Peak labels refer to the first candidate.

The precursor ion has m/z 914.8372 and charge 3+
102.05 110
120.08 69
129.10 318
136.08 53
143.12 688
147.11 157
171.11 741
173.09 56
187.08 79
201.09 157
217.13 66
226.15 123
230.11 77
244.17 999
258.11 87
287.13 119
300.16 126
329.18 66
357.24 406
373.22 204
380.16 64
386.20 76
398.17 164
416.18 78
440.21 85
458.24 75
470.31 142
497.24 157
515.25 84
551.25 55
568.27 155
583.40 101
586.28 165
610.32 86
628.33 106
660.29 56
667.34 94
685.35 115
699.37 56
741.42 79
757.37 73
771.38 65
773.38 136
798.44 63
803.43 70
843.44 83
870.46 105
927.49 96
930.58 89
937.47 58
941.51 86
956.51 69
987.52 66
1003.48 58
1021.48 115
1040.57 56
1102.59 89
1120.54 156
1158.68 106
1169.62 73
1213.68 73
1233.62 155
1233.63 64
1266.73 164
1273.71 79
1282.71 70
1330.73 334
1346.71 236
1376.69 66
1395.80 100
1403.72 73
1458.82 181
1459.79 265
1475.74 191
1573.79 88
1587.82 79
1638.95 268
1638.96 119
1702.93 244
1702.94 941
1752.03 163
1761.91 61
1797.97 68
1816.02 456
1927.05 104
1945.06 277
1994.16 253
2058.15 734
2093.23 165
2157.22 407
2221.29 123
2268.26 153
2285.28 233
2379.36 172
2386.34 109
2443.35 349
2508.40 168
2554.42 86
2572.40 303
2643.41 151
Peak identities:
| m/z | ion |
|---|---|
| 244.17 | y2 |
| 1702.94 | y15 |
| 171.11 | b2 |
| 2058.15 | y18 |
| 143.12 | a2 |
| 1816.02 | y16 |
| 2157.22 | y19 |
| 357.24 | y3 |
| 2443.35 | y22 |
| 1330.73 | y12 |
| 2572.40 | y23 |
| 1945.06 | y17 |
| 1638.95 | y15-CH4SO |
| 1994.16 | y18-CH4SO |
| 2285.28 | y20 |
| 373.22 | internal PFK |
| 1458.82 | y13 |
| 2379.36 | y22-CH4SO |
| 2508.40 | y23-CH4SO |
| 2093.23 | y19-CH4SO |
| 586.28 | b6 |
| 1266.73 | y12-CH4SO |
| 1752.03 | y16-CH4SO |
| 147.11 | y1 |
| 568.27 | b6-H2O |
| 2268.26 | y20-NH3 |
| 2643.41 | y24 |
| 300.16 | b3 |
| 226.15 | y2-H2O |
| 2221.29 | y20-CH4SO |
| 287.13 | internal GTQ |
| 685.35 | b7 |
| 102.05 | imm E |
| 2386.34 | y21 |
| 1158.68 | y10 |
| 1927.05 | y17-H2O |
| 927.49 | b9 |
| 667.34 | b7-H2O |
| 930.58 | y8 |
| 258.11 | internal AEG |
| 2554.42 | y23-H2O |
| 440.21 | b5-H2O |
| 1273.71 | y11 |
| 416.18 | internal EGTQ |
| 230.11 | internal TQ |
| 386.20 | internal GTQV |
| 1213.68 | y22-NH3++ |
| 120.08 | imm F |
| 329.18 | internal TQV |
| 798.44 | b8 |
| 1040.57 | b10 |
Top hit: VAEGTQVLELPFKGDDITM(ox)VLILPK
Estimated confidence: confident
Modifications: oxidation on M19
Molecular formula: C125H208N28O38S
Monoisotopic mass: 2741.4925 Da
Precursor mass error: -1.0 ppm
Share of listed intensity explained: 69%
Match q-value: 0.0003
Precursor neutral mass: 2741.490 Da
Order not fixed by the main ion series: P11-F12, D16-I17, T18-I22

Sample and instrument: The proteins underwent trypsin digestion.